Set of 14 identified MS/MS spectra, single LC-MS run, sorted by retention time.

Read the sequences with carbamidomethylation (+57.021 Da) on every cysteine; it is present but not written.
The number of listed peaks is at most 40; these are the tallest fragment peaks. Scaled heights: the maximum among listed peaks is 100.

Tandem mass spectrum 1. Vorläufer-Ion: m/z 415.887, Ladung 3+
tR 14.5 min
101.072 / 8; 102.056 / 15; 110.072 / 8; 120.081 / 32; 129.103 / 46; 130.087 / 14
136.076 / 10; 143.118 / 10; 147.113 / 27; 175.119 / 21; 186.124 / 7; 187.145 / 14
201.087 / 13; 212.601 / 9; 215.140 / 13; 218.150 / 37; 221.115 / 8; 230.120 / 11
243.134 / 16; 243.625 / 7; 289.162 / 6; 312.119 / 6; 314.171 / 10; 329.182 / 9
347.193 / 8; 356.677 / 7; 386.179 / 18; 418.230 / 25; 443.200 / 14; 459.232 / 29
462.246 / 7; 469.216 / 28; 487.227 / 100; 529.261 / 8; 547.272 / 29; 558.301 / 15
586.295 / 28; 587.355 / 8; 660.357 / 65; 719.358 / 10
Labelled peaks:
- 147.113: y(1)
- 218.150: y(2)
- 347.193: y(3)
- 418.230: y(4)
- 547.272: y(5)
- 660.357: y(6)
- 386.179: b(3)
- 487.227: b(4)
- 586.295: b(5)
- 129.103: y(1)-H2O
- 130.087: y(1)-NH3
- 329.182: y(3)-H2O
- 529.261: y(5)-H2O
- 469.216: b(4)-H2O
- 459.232: a(4)
- 558.301: a(5)
- 201.087: int EA
- 215.140: int LE-CO
- 243.134: int LE
- 314.171: int LEA
- 102.056: Imm-E
Candidate: RDNTVLEAEAK, 0.99
Modifications: none
Formula: C51H88N16O20
Monoisotopic mass: 1244.6361 Da
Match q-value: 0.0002
Source protein: Major antigen-like (LOC116302482, A0A6P8ILJ0)
Residues whose order the peaks leave open: R1-N3

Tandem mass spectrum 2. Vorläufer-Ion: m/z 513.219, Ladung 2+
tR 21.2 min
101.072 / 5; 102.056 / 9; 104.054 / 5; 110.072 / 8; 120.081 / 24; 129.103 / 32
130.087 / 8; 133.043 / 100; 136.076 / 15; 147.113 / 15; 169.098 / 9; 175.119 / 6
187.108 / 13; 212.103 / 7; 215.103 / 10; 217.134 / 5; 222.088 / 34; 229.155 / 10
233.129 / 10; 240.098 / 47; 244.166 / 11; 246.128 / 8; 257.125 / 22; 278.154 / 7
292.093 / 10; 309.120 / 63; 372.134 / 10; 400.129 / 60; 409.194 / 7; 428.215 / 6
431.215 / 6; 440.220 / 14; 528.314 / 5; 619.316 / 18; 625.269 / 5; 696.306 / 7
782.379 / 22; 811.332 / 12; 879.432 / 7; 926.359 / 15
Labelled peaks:
- 147.113: y(1)
- 278.154: y(2)
- 409.194: y(3)
- 625.269: y(5)
- 696.306: y(6)
- 811.332: y(7)
- 926.359: y(8)
- 215.103: b(2)
- 129.103: y(1)-H2O
- 130.087: y(1)-NH3
- 187.108: a(2)
- 102.056: Imm-E
- 104.054: Imm-M
Candidate: VDDASEMMK, 0.99
Modifications: none
Formula: C40H68N10O17S2
Monoisotopic mass: 1024.4205 Da
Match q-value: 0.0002
Source protein: Histone-binding protein N1/N2-like isoform X1 (LOC116293519, A0A6P8HW04)
Residues whose order the peaks leave open: S5-E6

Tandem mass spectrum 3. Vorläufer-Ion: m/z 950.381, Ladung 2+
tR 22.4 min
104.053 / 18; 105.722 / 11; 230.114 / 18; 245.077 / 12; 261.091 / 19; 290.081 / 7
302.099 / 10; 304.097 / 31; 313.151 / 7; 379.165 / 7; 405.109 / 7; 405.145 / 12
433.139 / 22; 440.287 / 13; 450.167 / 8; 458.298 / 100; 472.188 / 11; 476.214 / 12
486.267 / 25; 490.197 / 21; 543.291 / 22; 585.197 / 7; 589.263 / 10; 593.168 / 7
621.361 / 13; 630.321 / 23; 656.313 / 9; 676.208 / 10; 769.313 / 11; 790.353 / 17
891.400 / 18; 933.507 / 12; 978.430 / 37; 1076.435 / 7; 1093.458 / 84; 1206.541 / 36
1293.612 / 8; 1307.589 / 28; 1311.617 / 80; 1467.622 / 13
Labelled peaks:
- 486.267: y(4)
- 543.291: y(5)
- 630.321: y(6)
- 790.353: y(7)
- 891.400: y(8)
- 978.430: y(9)
- 1093.458: y(10)
- 1206.541: y(11)
- 1307.589: y(12)
- 1467.622: y(13)
- 304.097: b(3)
- 433.139: b(4)
- 593.168: b(5)
- 1076.435: y(10)-NH3
- 676.208: b(6)-H2O
- 405.145: a(4)
- 245.077: int DE
- 290.081: int EC
- 302.099: int GDE
- 405.109: int DEC
- 490.197: int CTID
- 104.053: Imm-M
Candidate: MGDECTIDSTCSGPNQK, 0.99
Modifications: only the fixed ones
Formula: C72H118N22O32S3
Monoisotopic mass: 1898.7445 Da
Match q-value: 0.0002
Source protein: Neurogenic locus notch homolog protein 1-like isoform X1 (LOC116305499, A0A6P8IW82)
Residues whose order the peaks leave open: M1-D3, P14-K17

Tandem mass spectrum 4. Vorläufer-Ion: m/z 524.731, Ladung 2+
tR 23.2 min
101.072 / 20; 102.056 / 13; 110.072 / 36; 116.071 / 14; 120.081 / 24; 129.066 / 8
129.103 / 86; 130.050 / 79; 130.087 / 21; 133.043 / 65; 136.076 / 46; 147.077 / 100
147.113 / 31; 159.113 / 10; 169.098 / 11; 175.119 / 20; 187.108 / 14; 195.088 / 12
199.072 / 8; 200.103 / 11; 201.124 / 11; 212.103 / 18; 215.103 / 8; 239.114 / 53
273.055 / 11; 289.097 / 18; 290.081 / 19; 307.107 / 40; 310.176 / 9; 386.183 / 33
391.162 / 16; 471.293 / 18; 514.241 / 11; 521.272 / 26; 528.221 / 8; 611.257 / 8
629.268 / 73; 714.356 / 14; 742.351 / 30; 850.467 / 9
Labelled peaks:
- 147.077: y(1)
- 307.107: y(2)
- 742.351: b(6)
- 129.066: y(1)-H2O
- 130.050: y(1)-NH3
- 289.097: y(2)-H2O
- 290.081: y(2)-NH3
- 714.356: a(6)
- 101.072: Imm-Q
- 102.056: Imm-E
- 110.072: Imm-H
- 133.043: Imm-C(cam)
Candidate: KEM[+15.9949]VHTCQ, 0.90
Modifications: oxidation on M3
Formula: C41H69N13O15S2
Monoisotopic mass: 1047.4478 Da
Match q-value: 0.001
Source protein: Protein Wnt (LOC116306330, A0A6P8IXT0)
Residues whose order the peaks leave open: K1-T6

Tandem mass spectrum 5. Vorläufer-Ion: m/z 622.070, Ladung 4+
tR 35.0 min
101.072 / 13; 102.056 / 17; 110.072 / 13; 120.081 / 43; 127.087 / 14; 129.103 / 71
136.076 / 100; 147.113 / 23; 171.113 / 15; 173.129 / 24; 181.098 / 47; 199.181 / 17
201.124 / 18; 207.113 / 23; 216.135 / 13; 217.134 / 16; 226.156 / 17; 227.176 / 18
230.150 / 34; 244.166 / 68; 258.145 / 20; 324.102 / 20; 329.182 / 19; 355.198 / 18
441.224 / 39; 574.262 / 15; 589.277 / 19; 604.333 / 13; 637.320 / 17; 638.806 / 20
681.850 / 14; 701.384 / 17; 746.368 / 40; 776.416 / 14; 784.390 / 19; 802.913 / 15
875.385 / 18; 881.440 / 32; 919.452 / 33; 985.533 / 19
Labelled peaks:
- 147.113: y(1)
- 244.166: y(2)
- 637.320: y(5)
- 784.390: y(6)
- 881.440: y(7)
- 441.224: y(7)++
- 216.135: b(2)
- 681.850: b(12)++
- 746.368: b(13)++
- 802.913: b(14)++
- 129.103: y(1)-H2O
- 226.156: y(2)-H2O
- 355.198: y(3)-H2O
- 230.150: int KE-CO
- 258.145: int KE
- 102.056: Imm-E
- 120.081: Imm-F
- 136.076: Imm-Y
Candidate: SKPKEDKPEPPEEIPFTYEPK, 0.90
Modifications: none
Formula: C114H173N25O37
Monoisotopic mass: 2484.2424 Da
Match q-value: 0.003
Source protein: Glutamic acid-rich protein-like (LOC116293607, A0A6P8HPD5)
Residues whose order the peaks leave open: S1-K2, P3-E12, T17-E19

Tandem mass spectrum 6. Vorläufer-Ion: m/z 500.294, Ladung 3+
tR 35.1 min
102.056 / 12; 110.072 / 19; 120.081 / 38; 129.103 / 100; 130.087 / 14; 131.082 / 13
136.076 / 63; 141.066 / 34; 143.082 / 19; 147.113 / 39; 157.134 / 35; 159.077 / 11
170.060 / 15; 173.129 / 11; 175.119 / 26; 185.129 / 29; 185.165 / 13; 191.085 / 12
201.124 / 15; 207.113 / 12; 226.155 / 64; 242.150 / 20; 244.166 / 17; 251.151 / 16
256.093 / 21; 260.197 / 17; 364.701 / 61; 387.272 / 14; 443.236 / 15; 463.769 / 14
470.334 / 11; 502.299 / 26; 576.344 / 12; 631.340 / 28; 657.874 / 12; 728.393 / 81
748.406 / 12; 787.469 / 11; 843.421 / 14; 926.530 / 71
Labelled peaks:
- 147.113: y(1)
- 260.197: y(2)
- 470.334: y(4)
- 926.530: y(9)
- 463.769: y(9)++
- 576.344: y(11)++
- 657.874: y(12)++
- 185.129: b(2)
- 129.103: y(1)-H2O
- 130.087: y(1)-NH3
- 157.134: a(2)
- 136.076: Imm-Y
Candidate: IAYPKPGTSNPLIK, 0.90
Modifications: none
Formula: C70H115N17O19
Monoisotopic mass: 1497.8555 Da
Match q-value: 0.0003
Source protein: Prolyl endopeptidase FAP-like isoform X1 (LOC116288625, A0A6P8HFE3)
Residues whose order the peaks leave open: I1-A2, P4-K5, P6-N10, P11-L12

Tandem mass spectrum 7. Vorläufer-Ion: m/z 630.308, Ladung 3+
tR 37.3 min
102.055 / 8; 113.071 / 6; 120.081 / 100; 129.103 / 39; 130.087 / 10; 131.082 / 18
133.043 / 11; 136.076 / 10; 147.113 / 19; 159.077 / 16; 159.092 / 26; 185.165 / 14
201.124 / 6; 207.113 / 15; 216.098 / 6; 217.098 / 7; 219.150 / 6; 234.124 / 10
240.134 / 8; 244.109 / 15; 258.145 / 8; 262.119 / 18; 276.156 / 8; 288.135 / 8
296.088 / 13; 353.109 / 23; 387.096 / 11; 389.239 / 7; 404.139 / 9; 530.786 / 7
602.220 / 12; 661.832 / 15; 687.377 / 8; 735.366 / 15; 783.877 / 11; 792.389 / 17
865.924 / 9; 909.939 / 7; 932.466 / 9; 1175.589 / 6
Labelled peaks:
- 147.113: y(1)
- 276.156: y(2)
- 389.239: y(3)
- 932.466: y(8)
- 530.786: y(9)++
- 1175.589: y(10)
- 661.832: y(11)++
- 735.366: y(12)++
- 792.389: y(13)++
- 865.924: y(14)++
- 159.077: b(2)
- 129.103: y(1)-H2O
- 130.087: y(1)-NH3
- 258.145: y(2)-H2O
- 783.877: y(13)-NH3++
- 288.135: b(3)-H2O
- 131.082: a(2)
- 234.124: int FN-CO
- 262.119: int FN
- 102.055: Imm-E
- 120.081: Imm-F
Candidate: ASFNFFDKDENGKLEK, 0.99
Modifications: none
Formula: C85H125N21O28
Monoisotopic mass: 1887.9003 Da
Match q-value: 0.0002
Source protein: Alpha-actinin-1-like (LOC116297027, A0A6P8HXB0)
Residues whose order the peaks leave open: A1-S2, D9-K13

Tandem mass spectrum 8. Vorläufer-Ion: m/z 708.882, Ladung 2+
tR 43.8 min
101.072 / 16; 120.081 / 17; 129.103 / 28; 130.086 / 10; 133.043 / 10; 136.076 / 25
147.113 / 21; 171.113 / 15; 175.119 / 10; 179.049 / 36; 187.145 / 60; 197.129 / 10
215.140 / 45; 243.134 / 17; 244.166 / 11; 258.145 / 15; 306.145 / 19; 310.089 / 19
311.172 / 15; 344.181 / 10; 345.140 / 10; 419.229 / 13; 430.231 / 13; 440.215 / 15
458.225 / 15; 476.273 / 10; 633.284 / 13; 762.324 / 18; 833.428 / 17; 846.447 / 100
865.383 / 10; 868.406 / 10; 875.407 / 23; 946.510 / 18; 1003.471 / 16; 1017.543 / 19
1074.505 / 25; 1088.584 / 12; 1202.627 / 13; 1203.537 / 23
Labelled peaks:
- 147.113: y(1)
- 846.447: y(8)
- 1088.584: y(10)
- 171.113: b(2)
- 258.145: b(3)
- 458.225: b(5)
- 129.103: y(1)-H2O
- 130.086: y(1)-NH3
- 311.172: b(4)-H2O
- 440.215: b(5)-H2O
- 430.231: a(5)
- 345.140: int GSAE
- 101.072: Imm-Q
- 120.081: Imm-F
Candidate: LGSAEIPGFAQAQK, 0.90
Modifications: none
Formula: C63H101N17O20
Monoisotopic mass: 1415.7409 Da
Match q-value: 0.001
Source protein: Uncharacterized protein LOC116297535 (LOC116297535, A0A6P8I958)
Residues whose order the peaks leave open: L1-G2, P7-Q13
Probable co-eluting peptide: TLEAQLEEAEER (2+, m/z 709.35): y(1) 175.119, b(2) 215.140, b(3) 344.181, y(5) 633.284, y(6) 762.324, y(7) 875.407, y(8) 1003.471, y(9) 1074.505

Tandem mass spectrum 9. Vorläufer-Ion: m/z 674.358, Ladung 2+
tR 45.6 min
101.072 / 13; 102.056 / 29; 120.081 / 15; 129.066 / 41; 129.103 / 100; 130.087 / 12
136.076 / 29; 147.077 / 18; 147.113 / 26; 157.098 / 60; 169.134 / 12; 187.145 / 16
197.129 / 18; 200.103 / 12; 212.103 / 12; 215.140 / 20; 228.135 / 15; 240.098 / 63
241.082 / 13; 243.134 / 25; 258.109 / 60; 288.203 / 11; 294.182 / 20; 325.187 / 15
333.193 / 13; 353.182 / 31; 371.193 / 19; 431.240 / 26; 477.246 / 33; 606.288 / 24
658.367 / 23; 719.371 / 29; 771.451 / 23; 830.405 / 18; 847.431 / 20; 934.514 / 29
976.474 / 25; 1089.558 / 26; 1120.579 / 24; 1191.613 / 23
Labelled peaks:
- 147.113: y(1)
- 294.182: y(2)
- 431.240: y(3)
- 658.367: y(5)
- 771.451: y(6)
- 934.514: y(7)
- 1120.579: y(9)
- 1191.613: y(10)
- 157.098: b(2)
- 228.135: b(3)
- 130.087: y(1)-NH3
- 129.103: a(2)
- 101.072: int AG-CO
- 129.066: int AG
- 102.056: Imm-E
- 120.081: Imm-F
- 136.076: Imm-Y
Candidate: GVAGEYLNLHFK, 0.99
Modifications: none
Formula: C63H94N16O17
Monoisotopic mass: 1346.6983 Da
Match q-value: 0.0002
Residues whose order the peaks leave open: G1-V2, G4-E5, N8-L9
Probable co-eluting peptide: EQLEQLEGSWK (2+, m/z 673.84): b(2) 258.109, y(2) 333.193, b(3) 371.193, y(4) 477.246, y(5) 606.288, y(6) 719.371, y(7) 847.431, y(8) 976.474, y(9) 1089.558

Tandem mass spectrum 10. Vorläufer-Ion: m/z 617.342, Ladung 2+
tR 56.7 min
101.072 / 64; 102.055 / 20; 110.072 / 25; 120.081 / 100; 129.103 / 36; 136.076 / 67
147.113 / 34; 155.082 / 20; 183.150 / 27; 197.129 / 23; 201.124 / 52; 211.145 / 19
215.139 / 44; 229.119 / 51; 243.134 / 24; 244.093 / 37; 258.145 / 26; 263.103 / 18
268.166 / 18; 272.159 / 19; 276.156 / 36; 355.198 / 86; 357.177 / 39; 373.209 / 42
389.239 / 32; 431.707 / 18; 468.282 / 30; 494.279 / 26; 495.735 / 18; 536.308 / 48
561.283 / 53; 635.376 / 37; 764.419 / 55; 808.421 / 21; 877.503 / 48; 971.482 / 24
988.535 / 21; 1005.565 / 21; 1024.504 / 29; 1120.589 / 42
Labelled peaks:
- 147.113: y(1)
- 276.156: y(2)
- 389.239: y(3)
- 536.308: y(4)
- 635.376: y(5)
- 764.419: y(6)
- 877.503: y(7)
- 1005.565: y(8)
- 1120.589: y(9)
- 229.119: b(2)
- 357.177: b(3)
- 129.103: y(1)-H2O
- 258.145: y(2)-H2O
- 988.535: y(8)-NH3
- 494.279: y(8)-H2O++
- 201.124: a(2)
- 215.139: int LE-CO
- 243.134: int LE
- 244.093: int DQ
- 101.072: Imm-Q
- 102.055: Imm-E
- 120.081: Imm-F
Candidate: IDQLEVFIEK, 0.99
Modifications: none
Formula: C57H92N12O18
Monoisotopic mass: 1232.6653 Da
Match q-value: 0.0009
Source protein: Biogenesis of lysosome-related organelles complex 1 subunit 4-like (LOC116299536, A0A6P8IA71)
Residues whose order the peaks leave open: none

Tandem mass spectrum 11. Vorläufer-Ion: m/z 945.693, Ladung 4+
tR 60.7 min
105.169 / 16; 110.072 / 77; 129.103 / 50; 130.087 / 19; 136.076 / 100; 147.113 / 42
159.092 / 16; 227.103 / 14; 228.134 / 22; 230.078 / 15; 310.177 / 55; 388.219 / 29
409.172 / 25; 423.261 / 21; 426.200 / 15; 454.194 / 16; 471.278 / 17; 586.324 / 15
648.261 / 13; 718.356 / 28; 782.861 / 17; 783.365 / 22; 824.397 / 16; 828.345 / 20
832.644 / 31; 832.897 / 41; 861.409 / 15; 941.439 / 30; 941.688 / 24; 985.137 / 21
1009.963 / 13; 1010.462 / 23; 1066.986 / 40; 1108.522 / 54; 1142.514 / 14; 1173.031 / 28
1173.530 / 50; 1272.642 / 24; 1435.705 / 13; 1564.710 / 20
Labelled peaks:
- 147.113: y(1)
- 310.177: y(2)
- 423.261: y(3)
- 586.324: y(4)
- 471.278: y(7)++
- 1272.642: y(10)
- 1435.705: y(11)
- 718.356: y(11)++
- 824.397: y(13)++
- 1108.522: y(18)++
- 454.194: b(4)
- 828.345: b(7)
- 1142.514: b(10)
- 1564.710: b(13)
- 782.861: b(13)++
- 1009.963: b(17)++
- 1066.986: b(18)++
- 1173.031: b(20)++
- 129.103: y(1)-H2O
- 130.087: y(1)-NH3
- 648.261: b(6)-NH3
- 426.200: a(4)
- 941.439: p-NH3++++
- 227.103: int PE
- 228.134: int NL
- 230.078: int DN
- 110.072: Imm-H
- 136.076: Imm-Y
- 159.092: Imm-W
- 783.365: b(13)++ iso1
- 941.688: p-NH3++++ iso1
- 1010.462: b(17)++ iso1
- 1173.530: b(20)++ iso1
Candidate: [-17.0265]-QIDNPNYKGEWVHPEIDNPDYSEDKNLYLYK, 0.90
Modifications: cyclisation to pyroglutamate on the N-terminus
Formula: C172H243N41O56
Monoisotopic mass: 3778.7427 Da
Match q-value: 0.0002
Source protein: Calreticulin (LOC116307343, A0A6P8J0L6)
Residues whose order the peaks leave open: Q1-N4, P5-Y7, K8-E10, W11-H13, P14-D17, P19-D20, S22-D24, K25-L27

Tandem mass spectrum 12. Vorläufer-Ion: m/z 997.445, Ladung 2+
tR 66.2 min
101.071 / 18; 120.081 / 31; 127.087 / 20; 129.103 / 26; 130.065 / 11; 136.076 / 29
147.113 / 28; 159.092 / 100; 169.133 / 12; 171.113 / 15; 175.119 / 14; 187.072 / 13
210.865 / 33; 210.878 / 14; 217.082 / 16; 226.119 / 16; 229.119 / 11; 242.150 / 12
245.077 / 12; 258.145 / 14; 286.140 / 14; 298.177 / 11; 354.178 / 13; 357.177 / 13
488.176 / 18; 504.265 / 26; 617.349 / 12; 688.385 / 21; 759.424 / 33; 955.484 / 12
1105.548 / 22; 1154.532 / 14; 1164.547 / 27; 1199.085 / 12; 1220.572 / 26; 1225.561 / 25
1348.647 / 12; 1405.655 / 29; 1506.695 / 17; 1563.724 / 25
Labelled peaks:
- 147.113: y(1)
- 504.265: y(4)
- 617.349: y(5)
- 688.385: y(6)
- 759.424: y(7)
- 1105.548: y(10)
- 1220.572: y(11)
- 1348.647: y(12)
- 1405.655: y(13)
- 1506.695: y(14)
- 1563.724: y(15)
- 245.077: b(2)
- 488.176: b(4)
- 129.103: y(1)-H2O
- 258.145: y(2)-H2O
- 217.082: a(2)
- 229.119: int LD
- 101.071: Imm-Q
- 159.092: Imm-W
Candidate: DEWGTGQDSMQAALDLEK, 0.99
Modifications: none
Formula: C83H128N22O33S
Monoisotopic mass: 1992.8735 Da
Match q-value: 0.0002
Source protein: Ferritin (LOC116295310, A0A6P8I236)
Residues whose order the peaks leave open: D1-E2, S9-Q11, D15-E17

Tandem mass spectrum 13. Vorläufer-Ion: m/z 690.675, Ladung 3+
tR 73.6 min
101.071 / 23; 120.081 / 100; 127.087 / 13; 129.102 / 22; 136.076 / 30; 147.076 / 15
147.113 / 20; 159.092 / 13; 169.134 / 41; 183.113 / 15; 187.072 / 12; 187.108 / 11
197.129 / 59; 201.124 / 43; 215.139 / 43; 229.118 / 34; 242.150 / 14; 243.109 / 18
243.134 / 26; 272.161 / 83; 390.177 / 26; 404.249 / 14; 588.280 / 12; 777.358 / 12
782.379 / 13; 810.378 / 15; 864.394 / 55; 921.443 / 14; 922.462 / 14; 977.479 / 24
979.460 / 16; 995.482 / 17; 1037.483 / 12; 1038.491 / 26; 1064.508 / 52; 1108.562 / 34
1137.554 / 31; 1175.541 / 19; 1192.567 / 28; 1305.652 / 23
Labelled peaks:
- 147.113: y(1)
- 404.249: y(3)
- 777.358: y(6)
- 864.394: y(7)
- 977.479: y(8)
- 1064.508: y(9)
- 1192.567: y(10)
- 1305.652: y(11)
- 921.443: y(15)++
- 229.118: b(2)
- 129.102: y(1)-H2O
- 1175.541: y(10)-NH3
- 588.280: y(10)-NH3++
- 782.379: y(13)-NH3++
- 201.124: a(2)
- 242.150: int IQ
- 243.109: int NQ
- 390.177: int FNQ
- 101.071: Imm-Q
- 120.081: Imm-F
Candidate: LDFNQFIQSLSEEDKEK, 0.99
Modifications: none
Formula: C91H140N22O33
Monoisotopic mass: 2068.9953 Da
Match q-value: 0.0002
Source protein: Trichohyalin-like isoform X1 (LOC116302387, A0A6P8IMB6)
Residues whose order the peaks leave open: L1-D2, F3-F6, E12-D14, K15-E16

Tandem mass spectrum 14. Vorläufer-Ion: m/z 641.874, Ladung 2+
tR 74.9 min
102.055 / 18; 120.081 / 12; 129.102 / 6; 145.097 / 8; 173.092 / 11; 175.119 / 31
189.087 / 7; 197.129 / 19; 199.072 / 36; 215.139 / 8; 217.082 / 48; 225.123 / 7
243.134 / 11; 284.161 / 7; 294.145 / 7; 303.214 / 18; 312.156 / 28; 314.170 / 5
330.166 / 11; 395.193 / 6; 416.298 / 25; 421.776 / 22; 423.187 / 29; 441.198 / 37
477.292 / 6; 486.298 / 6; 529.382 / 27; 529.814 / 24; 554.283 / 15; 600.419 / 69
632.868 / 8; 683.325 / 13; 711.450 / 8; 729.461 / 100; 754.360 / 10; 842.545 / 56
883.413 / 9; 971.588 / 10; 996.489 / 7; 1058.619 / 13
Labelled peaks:
- 175.119: y(1)
- 303.214: y(2)
- 416.298: y(3)
- 529.382: y(4)
- 600.419: y(5)
- 729.461: y(6)
- 842.545: y(7)
- 421.776: y(7)++
- 971.588: y(8)
- 486.298: y(8)++
- 1058.619: y(9)
- 529.814: y(9)++
- 225.123: b(2)
- 312.156: b(3)
- 441.198: b(4)
- 554.283: b(5)
- 683.325: b(6)
- 754.360: b(7)
- 711.450: y(6)-H2O
- 477.292: y(8)-H2O++
- 294.145: b(3)-H2O
- 423.187: b(4)-H2O
- 197.129: a(2)
- 284.161: a(3)
- 632.868: p-H2O++
- 189.087: int SE-CO
- 199.072: int SE-H2O
- 215.139: int EL-CO
- 217.082: int SE
- 243.134: int EL
- 314.170: int LEA
- 330.166: int ISE
- 102.055: Imm-E
Candidate: [-17.0265]-QISELEALLKR, 0.99
Modifications: cyclisation to pyroglutamate on the N-terminus
Formula: C57H99N15O18
Monoisotopic mass: 1281.7293 Da
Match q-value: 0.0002
Source protein: GRIP and coiled-coil domain-containing protein 2-like (LOC116301995, A0A6P8IJG5)
Residues whose order the peaks leave open: Q1-I2

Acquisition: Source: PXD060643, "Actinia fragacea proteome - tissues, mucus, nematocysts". The sample was taken from Actinia fragacea. Conditions of this sample: extract: SDT buffer protein extract, trypsin digest. The proteins underwent trypsin digestion. Spectra from Q Exactive HF, fragmentation method HCD.